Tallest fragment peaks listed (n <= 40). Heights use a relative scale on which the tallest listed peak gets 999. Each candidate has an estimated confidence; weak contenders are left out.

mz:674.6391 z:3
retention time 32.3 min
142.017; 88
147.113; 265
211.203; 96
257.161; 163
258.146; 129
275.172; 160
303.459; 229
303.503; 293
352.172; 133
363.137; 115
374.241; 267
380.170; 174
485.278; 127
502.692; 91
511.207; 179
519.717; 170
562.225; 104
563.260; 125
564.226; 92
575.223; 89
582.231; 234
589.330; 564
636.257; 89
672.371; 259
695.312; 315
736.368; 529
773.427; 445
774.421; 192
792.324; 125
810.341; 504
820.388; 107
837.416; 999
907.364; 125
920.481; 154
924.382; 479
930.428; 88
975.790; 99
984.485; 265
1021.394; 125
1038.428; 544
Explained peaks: {"147.113": "y1", "257.161": "y2-H2O", "258.146": "y2-NH3", "275.172": "y2", "352.172": "a5", "363.137": "internal M[Oxidation]SQ", "374.241": "y3", "380.170": "b5", "485.278": "y4-NH3", "511.207": "b11-NH3(2+)", "519.717": "b11(2+)", "582.231": "b7", "589.330": "y5", "672.371": "y6-CH4SO", "695.312": "b8", "736.368": "y6", "792.324": "b9-H2O", "810.341": "b9", "820.388": "y7-NH3", "837.416": "y7", "907.364": "b10-NH3", "920.481": "y8-CH4SO", "924.382": "b10", "984.485": "y8", "1021.394": "b11-NH3", "1038.428": "b11"}
Top candidate: GGAGHSDLDNNFTM[Oxidation]SQVQK, probability 99%
Calculated monoisotopic mass: 2020.8909 Da
Explained intensity: 77%
Taxon: Drosophila melanogaster
Order not shown by the fragments: G1-H5, S6-D7, S15-Q16

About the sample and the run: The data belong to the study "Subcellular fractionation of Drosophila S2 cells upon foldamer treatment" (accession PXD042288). Species: Drosophila melanogaster. Experimental condition: material: cultured cells; medium: Schneider's Drosophila medium; time: 48 h. The proteins were cleaved with trypsin. Measured on Q Exactive HF (HCD).